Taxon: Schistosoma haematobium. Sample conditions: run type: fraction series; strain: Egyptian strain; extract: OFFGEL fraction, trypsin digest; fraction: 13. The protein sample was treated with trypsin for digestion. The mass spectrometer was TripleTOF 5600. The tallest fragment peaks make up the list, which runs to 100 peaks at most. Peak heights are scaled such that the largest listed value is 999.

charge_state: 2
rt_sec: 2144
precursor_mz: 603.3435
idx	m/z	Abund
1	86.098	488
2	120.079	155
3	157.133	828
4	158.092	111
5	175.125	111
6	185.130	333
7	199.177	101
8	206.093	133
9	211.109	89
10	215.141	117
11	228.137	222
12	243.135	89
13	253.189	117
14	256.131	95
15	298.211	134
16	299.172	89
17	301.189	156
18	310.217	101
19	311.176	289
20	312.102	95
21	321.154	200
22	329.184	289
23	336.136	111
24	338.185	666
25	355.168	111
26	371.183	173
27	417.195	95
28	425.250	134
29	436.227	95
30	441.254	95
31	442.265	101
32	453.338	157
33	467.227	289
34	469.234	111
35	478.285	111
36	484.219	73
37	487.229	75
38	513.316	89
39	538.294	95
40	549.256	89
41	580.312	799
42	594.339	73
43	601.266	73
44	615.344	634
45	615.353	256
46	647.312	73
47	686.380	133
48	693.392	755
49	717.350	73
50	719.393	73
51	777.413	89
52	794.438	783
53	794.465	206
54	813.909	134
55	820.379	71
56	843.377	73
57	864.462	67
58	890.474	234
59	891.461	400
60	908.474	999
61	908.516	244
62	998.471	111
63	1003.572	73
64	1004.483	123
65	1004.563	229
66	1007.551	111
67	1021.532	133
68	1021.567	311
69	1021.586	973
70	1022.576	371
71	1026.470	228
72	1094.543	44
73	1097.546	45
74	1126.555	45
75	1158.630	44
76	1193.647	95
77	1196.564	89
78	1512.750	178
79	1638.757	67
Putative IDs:
  AILNTLIEYR: 99%
Error: -7.6 ppm | Explained intensity: 57% | Bonds covered: 8 of 9 | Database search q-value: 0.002 | Measured neutral mass: 1204.672 Da
Identified fragments: 86.098 (L/I immonium) | 157.133 (a2) | 158.092 (y1-17) | 175.125 (y1) | 185.130 (b2) | 215.141 (int. TL) | 228.137 (int. LN) | 243.135 (int. IE) | 298.211 (b3) | 311.176 (int. LNT-18) | 321.154 (y2-17) | 329.184 (int. LNT) | 338.185 (y2) | 442.265 (int. ILNT) | 467.227 (y3) | 513.316 (b5) | 580.312 (y4) | 594.339 (p-18^2) | 693.392 (y5) | 777.413 (y6-17) | 794.438 (y6) | 890.474 (y7-18) | 891.461 (y7-17) | 908.474 (y7) | 1003.572 (y8-18) | 1004.563 (y8-17) | 1021.567 (y8) | 1022.576 (y8+i)